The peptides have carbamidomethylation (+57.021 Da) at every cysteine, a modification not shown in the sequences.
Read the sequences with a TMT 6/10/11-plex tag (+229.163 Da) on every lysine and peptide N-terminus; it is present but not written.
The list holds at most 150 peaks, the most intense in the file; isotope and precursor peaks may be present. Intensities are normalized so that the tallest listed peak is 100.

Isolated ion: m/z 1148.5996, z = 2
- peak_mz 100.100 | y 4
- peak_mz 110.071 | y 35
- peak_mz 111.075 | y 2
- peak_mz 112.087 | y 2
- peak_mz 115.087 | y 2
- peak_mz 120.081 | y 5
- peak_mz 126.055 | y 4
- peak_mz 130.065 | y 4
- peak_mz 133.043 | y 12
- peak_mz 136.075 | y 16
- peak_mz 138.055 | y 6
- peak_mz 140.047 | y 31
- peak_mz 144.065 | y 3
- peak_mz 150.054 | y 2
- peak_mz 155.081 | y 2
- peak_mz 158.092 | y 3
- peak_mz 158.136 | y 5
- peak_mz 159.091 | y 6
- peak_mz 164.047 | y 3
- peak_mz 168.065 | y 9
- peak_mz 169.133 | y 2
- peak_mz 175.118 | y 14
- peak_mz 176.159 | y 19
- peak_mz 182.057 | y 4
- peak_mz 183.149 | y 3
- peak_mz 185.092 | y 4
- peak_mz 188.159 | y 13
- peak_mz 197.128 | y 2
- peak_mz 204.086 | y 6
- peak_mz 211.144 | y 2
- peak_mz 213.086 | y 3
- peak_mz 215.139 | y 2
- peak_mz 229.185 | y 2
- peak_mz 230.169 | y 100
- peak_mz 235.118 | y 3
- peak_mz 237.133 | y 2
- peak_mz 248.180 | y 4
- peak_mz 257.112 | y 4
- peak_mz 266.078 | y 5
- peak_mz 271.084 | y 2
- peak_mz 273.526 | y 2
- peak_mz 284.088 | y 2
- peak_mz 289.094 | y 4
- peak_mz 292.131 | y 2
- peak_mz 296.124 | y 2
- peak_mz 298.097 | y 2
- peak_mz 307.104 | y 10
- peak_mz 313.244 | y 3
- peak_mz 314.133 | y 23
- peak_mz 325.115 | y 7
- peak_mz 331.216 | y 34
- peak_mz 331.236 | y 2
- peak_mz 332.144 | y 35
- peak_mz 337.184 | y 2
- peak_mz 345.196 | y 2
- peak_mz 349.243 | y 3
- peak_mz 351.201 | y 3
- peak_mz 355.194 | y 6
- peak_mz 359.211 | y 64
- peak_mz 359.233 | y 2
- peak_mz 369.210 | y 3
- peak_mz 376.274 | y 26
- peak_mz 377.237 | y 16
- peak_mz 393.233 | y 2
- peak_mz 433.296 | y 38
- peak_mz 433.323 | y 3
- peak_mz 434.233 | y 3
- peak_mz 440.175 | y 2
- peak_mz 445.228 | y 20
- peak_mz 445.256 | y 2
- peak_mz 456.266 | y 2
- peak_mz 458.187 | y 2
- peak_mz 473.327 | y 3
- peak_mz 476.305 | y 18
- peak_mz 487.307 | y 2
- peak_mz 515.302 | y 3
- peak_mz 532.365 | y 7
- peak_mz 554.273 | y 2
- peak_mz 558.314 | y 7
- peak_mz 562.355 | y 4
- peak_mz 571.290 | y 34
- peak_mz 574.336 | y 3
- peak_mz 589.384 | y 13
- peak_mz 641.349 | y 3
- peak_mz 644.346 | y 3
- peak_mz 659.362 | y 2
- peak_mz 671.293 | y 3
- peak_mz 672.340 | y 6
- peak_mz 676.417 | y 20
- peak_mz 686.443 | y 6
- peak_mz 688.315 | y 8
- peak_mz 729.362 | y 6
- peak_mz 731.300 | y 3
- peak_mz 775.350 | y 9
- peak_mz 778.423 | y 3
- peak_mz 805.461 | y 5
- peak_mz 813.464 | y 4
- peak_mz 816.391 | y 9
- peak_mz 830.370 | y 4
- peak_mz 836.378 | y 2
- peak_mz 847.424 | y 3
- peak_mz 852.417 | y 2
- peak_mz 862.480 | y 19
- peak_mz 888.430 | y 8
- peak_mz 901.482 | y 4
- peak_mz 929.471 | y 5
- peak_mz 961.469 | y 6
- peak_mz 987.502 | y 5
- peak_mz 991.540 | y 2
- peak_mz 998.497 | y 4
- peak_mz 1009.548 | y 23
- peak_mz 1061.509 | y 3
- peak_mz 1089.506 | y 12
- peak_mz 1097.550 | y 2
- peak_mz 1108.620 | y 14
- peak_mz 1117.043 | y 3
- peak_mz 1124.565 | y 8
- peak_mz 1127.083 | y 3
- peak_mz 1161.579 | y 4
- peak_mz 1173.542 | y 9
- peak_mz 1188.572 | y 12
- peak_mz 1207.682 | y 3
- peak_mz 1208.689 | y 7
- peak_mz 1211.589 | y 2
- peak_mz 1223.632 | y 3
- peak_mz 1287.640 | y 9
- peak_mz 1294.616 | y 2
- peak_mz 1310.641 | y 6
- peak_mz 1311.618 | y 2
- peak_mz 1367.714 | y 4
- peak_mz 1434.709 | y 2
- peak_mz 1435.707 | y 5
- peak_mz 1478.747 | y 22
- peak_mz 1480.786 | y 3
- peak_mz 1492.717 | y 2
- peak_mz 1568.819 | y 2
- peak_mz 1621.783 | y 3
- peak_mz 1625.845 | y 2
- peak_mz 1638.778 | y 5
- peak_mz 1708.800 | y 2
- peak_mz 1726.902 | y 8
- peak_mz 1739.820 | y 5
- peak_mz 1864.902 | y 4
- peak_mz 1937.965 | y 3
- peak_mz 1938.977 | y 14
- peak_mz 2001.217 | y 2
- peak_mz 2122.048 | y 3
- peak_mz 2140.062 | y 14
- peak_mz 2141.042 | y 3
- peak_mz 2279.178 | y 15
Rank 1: EPDTGSLCVVFGESGVGK
Posterior probability: 99%
Monoisotopic mass: 2295.1822 Da; Backbone bonds with an ion: 17 of 17; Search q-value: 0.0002; Source protein: NACHT domain-containing protein (NEMVEDRAFT_v1g94204, A7RUS0); Organism: Nematostella vectensis; Neutral mass: 2295.185 Da
Interpreted peaks: 120.081 immonium F, 133.043 immonium C(cam), 230.169 whole tag, 296.124 int(PDT-H2O), 314.133 int(PDT), 331.216 a1, 359.211 b1, 376.274 y1, 433.296 y2, 456.266 b2, 458.187 int(PDTGS), 532.365 y3, 571.290 b3, 589.384 y4, 644.346 a4, 672.340 b4, 676.417 y5, 729.362 b5, 805.461 y6, 816.391 b6, 862.480 y7, 901.482 a7, 929.471 b7, 991.540 y8-H2O, 1009.548 y8, 1061.509 a8, 1089.506 b8, 1108.620 y9, 1188.572 b9, 1207.682 y10, 1287.640 b10, 1367.714 y11, 1434.709 b11, 1480.786 y12, 1937.965 y17

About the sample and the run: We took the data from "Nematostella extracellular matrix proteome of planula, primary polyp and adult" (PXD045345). Taxon: Nematostella vectensis. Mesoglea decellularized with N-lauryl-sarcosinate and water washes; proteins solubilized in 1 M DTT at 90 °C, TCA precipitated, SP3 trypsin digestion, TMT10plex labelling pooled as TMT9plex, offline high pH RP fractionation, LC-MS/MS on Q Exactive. Sample conditions: material: decellularized mesoglea (extracellular matrix). The sample was digested using trypsin. Measured on Q Exactive.